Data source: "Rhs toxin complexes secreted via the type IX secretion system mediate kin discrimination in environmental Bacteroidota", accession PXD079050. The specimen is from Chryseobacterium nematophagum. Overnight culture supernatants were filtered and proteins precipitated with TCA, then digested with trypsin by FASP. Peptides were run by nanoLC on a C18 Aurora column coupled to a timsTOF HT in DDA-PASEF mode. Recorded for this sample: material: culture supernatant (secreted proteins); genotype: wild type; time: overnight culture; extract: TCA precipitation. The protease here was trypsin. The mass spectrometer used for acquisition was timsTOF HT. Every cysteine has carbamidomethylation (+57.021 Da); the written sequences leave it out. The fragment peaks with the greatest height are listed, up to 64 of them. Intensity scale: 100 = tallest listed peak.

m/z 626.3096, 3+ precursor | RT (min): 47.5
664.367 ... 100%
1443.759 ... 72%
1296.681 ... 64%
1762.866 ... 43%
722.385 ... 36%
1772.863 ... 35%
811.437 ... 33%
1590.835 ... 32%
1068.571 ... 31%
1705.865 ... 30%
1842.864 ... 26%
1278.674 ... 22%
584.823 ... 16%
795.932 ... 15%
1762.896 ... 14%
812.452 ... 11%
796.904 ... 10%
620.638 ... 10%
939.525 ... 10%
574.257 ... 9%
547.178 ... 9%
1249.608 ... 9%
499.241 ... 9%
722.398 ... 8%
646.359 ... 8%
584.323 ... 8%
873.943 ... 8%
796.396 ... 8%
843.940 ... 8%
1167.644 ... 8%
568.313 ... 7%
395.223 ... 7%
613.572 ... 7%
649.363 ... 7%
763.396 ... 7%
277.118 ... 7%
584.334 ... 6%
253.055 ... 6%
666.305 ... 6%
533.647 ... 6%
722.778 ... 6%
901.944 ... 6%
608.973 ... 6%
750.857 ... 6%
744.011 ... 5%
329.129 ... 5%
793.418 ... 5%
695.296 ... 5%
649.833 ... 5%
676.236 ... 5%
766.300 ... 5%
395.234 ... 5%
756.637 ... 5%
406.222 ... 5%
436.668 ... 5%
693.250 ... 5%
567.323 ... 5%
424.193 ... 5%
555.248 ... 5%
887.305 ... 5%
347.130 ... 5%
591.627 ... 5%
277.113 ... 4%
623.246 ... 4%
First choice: NGDFFEVEKFPTATFK
Chance of being right: 0.99
Next best: none
Error: +1.4 ppm | Intensity explained: 60% | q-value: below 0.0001 | Measured neutral mass: 1875.907 Da
Labelled peaks:
ion	m/z
internal FE	277.118
y3	395.234
y7^2+	406.222
y5	567.323
y10^2+	584.323
p-NH3^3+	620.638
y6-H2O	646.359
y6	664.367
b6-NH3	693.250
y12^2+	722.385
y7-H2O	793.418
y7	811.437
y8	939.525
y9	1068.571
y10	1167.644
y11-H2O	1278.674
y11	1296.681
y12	1443.759
y13	1590.835
y14	1705.865
y15	1762.866